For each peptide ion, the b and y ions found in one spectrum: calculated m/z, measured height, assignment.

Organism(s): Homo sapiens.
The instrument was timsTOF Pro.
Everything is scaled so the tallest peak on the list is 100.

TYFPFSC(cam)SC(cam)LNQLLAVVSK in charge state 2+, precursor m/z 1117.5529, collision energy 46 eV
- 265.1183,"20" b2
- 333.2133,"74" y3
- 432.2816,"100" y4
- 503.3188,"94" y5
- 656.3079,"43" b5
- 903.3705,"22" b7
- 990.4026,"57" b8
- 1331.7351,"66" y12
- 1578.7979,"27" y14

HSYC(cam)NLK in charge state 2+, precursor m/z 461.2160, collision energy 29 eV
- 374.2398,"100" y3
- 388.1616,"87" b3
- 534.2704,"39" y4
- 548.1922,"36" b4
- 662.2351,"19" b5
- 697.3338,"29" y5
- 784.3658,"24" y6

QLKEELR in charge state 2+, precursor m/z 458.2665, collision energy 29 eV
- 417.2456,"100" y3
- 546.2882,"56" y4
- 628.3301,"26" b5
- 674.3832,"86" y5
- 741.4141,"61" b6
- 787.4672,"91" y6

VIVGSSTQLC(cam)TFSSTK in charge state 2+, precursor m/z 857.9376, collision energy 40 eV
- 335.1925,"62" y3
- 422.2245,"26" y4
- 456.2816,"35" b5
- 543.3137,"59" b6
- 569.2930,"69" y5
- 644.3614,"61" b7
- 670.3406,"100" y6
- 830.3713,"41" y7
- 885.5040,"52" b9
- 943.4553,"91" y8
- 1071.5139,"71" y9
- 1172.5616,"44" y10
- 1259.5936,"31" y11
- 1346.6256,"18" y12
- 1403.6471,"23" y13
- 1502.7156,"58" y14

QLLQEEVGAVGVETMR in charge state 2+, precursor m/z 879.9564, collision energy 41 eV
- 355.2340,"28" b3
- 407.2071,"36" y3
- 483.2926,"27" b4
- 536.2497,"18" y4
- 612.3351,"22" b5
- 635.3181,"25" y5
- 692.3396,"52" y6
- 741.3777,"24" b6
- 791.4080,"29" y7
- 840.4462,"32" b7
- 862.4451,"31" y8
- 897.4677,"18" b8
- 919.4666,"100" y9
- 968.5048,"15" b9
- 1018.5350,"20" y10
- 1067.5731,"32" b10
- 1147.5776,"12" y11
- 1223.6631,"9" b12
- 1276.6202,"32" y12
- 1404.6787,"21" y13
- 1453.7533,"25" b14
- 1517.7628,"19" y14

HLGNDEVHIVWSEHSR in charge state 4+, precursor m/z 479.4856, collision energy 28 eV
- 451.7094,"100" b8(2+)
- 528.2525,"45" y4
- 537.2416,"56" b5
- 615.2845,"58" y5
- 765.3526,"80" b7
- 801.3638,"64" y6
- 804.3817,"50" y13(2+)
- 900.4323,"30" y7
- 1150.5752,"60" y9

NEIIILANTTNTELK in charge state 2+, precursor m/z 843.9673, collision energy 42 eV
- 244.0928,"100" b2
- 357.1768,"98" b3
- 470.2609,"62" b4
- 583.3450,"68" b5
- 604.3301,"55" y5
- 696.4291,"37" b6
- 705.3777,"71" y6
- 767.4662,"51" b7
- 806.4254,"60" y7
- 920.4683,"68" y8
- 991.5055,"76" y9
- 1104.5895,"65" y10
- 1217.6736,"67" y11
- 1330.7577,"32" y12
- 1443.8417,"67" y13

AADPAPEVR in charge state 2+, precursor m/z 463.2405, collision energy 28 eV
- 258.1085,"32" b3
- 403.2299,"47" y3
- 500.2827,"66" y4
- 571.3198,"50" y5
- 668.3726,"100" y6
- 751.3621,"31" b8
- 783.3995,"21" y7

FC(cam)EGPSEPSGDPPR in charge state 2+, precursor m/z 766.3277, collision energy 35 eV
- 308.1064,"80" b2
- 369.2245,"100" y3
- 725.3577,"19" y7
- 807.2978,"33" b7
- 854.4003,"78" y8
- 1038.4851,"60" y10
- 1095.5065,"48" y11
- 1224.5491,"31" y12
- 1260.4838,"7" b12

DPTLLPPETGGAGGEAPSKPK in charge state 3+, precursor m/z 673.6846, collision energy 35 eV
- 244.1656,"44" y2
- 278.6763,"86" y5(2+)
- 314.1347,"48" b3
- 314.1949,"58" y6(2+)
- 427.2187,"36" b4
- 540.3028,"100" b5
- 556.3453,"30" y5
- 578.8015,"31" y13(2+)
- 627.3824,"40" y6
- 637.3555,"43" b6
- 643.3228,"58" y14(2+)
- 691.8492,"54" y15(2+)
- 740.3755,"88" y16(2+)
- 756.4250,"25" y7
- 813.4465,"49" y8
- 870.4680,"35" y9
- 964.4986,"29" b9
- 1021.5201,"31" b10
- 1156.5957,"23" y13

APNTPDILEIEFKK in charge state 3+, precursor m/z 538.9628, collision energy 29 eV
- 275.2078,"100" y2
- 384.1878,"40" b4
- 422.2762,"53" y3
- 453.7684,"79" y7(2+)
- 481.2405,"34" b5
- 551.3188,"47" y4
- 596.2675,"30" b6
- 616.3503,"71" y10(2+)
- 664.4028,"85" y5
- 709.3515,"34" b7
- 793.4454,"45" y6
- 906.5295,"55" y7
- 951.4782,"38" b9
- 1019.6136,"50" y8
- 1231.6932,"23" y10

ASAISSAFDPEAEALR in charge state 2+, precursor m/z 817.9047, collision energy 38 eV
- 288.2030,"55" y2
- 343.1976,"59" b4
- 430.2296,"59" b5
- 588.2988,"62" b7
- 688.3624,"72" y6
- 735.3672,"28" b8
- 785.4152,"78" y7
- 850.3941,"53" b9
- 900.4421,"42" y8
- 1047.5105,"30" y9
- 1118.5476,"18" y10
- 1147.5266,"68" b12
- 1205.5797,"49" y11
- 1292.6117,"100" y12